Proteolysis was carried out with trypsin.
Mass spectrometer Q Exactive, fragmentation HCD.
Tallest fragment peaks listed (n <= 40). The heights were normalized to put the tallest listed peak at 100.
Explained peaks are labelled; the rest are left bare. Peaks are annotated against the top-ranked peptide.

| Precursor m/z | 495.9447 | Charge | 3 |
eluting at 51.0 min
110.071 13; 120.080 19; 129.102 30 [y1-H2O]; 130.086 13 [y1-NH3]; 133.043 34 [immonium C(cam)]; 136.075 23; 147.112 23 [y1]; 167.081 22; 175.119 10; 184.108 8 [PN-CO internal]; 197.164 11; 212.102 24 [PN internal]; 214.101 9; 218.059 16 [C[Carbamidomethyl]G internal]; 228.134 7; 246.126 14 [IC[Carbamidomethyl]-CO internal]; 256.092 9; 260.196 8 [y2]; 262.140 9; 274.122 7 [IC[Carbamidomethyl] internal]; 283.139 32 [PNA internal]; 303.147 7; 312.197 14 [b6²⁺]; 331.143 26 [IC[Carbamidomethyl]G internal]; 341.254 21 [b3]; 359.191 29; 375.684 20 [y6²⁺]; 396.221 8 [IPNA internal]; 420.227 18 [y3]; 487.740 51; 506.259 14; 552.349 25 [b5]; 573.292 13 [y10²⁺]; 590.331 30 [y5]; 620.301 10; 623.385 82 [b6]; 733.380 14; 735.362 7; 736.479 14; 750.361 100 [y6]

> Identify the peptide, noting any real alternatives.
KVIPNAIC[Carbamidomethyl]GIC[Carbamidomethyl]LK
Reliability: high

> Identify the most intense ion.
The peak at m/z 750.361 comes from y6, that is, the last 6 residues (CGICLK), charge 1+.

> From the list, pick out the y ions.
y1, y2, y3, y5, y6 and y10.

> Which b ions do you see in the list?
b3, b5 and b6.

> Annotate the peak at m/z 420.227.
The ion y3 gives the peak at m/z 420.227; it corresponds to the last 3 residues (CLK), charge 1+.